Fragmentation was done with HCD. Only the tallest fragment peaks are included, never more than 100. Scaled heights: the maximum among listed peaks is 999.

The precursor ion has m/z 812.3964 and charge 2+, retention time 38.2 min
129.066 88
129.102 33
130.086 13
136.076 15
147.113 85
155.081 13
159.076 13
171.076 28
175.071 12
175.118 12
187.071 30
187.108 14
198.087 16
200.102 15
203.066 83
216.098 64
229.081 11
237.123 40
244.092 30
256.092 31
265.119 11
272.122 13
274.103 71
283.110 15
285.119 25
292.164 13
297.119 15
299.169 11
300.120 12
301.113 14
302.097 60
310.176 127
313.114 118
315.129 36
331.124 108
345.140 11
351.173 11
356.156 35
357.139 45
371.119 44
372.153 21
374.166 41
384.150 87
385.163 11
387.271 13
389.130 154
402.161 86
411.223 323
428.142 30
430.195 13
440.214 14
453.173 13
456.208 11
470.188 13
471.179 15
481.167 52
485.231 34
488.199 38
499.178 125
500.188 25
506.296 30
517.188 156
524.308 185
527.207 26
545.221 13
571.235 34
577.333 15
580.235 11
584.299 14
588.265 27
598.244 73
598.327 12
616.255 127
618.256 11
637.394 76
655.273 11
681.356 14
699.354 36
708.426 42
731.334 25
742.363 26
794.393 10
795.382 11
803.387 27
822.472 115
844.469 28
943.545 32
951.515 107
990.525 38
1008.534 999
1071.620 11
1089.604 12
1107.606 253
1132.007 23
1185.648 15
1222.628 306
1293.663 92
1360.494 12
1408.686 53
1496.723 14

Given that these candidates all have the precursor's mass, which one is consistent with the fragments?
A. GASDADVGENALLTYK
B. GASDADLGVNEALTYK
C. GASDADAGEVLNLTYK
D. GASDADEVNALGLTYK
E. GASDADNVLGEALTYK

Best fit: A
b and y ion matches: 19 for A, 13 for B, 13 for C, 13 for D and 13 for E.

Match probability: 0.99
Labelled peaks:
mz,ion
129.066,b2
129.102,y1-H2O
130.086,y1-NH3
136.076,Y immonium
147.113,y1
159.076,int. AS
175.071,int. SD-CO
187.071,int. DA
198.087,b3-H2O
203.066,int. SD
216.098,b3
237.123,int. TY-CO
244.092,int. EN
256.092,int. ASD-H2O
265.119,int. TY
272.122,int. DVG
274.103,int. ASD
292.164,y2-H2O
297.119,int. ENA-H2O
299.169,int. NAL
301.113,int. GEN
302.097,int. DAD
310.176,y2
313.114,b4-H2O
315.129,int. ENA
331.124,b4
345.140,int. ASDA
372.153,int. GENA
374.166,a5
384.150,b5-H2O
389.130,int. SDAD
402.161,b5
411.223,y3
499.178,b6-H2O
506.296,y4-H2O
517.188,b6
524.308,y4
588.265,a7
598.244,b7-H2O
616.255,b7
637.394,y5
655.273,b8-H2O
708.426,y6
803.387,precursor-H2O^2+
822.472,y7
951.515,y8
990.525,y9-H2O
1008.534,y9
1107.606,y10
1222.628,y11
1293.663,y12
1408.686,y13